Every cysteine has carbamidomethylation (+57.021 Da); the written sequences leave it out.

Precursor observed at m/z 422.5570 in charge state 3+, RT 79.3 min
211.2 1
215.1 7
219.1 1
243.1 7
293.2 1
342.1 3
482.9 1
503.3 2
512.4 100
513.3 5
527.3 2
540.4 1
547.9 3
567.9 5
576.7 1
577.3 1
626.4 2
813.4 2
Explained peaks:
215.1,a2
243.1,b2
342.1,y8³⁺
512.4,y8²⁺
567.9,y9-H2O²⁺
813.4,y6
Top candidate: IEPIVEWHDK [90%]
Modifications: none
Molecular formula: C59H88N14O17
Mass error: +3.1 ppm
Intensity explained: 84%
Bonds covered: 2 of 9
From protein: Thiol:disulfide interchange protein (B9G79_03125, A0A1Z3ND41)
Location: 138-147
Residues whose order the peaks leave open: I1-E2, P3-I4, V5-K10

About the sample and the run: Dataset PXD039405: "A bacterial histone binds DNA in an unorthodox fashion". Sample details: organism: Bdellovibrio bacteriovorus; material: cells; extract: sucrose gradient top fraction (soluble cytosolic proteins); method: LTQ Orbitrap Velos, CID, 120 min stepped gradient. The enzyme used for digestion was trypsin. Dissociation method: CID. The fragment scans are low resolution (about ±0.5 m/z).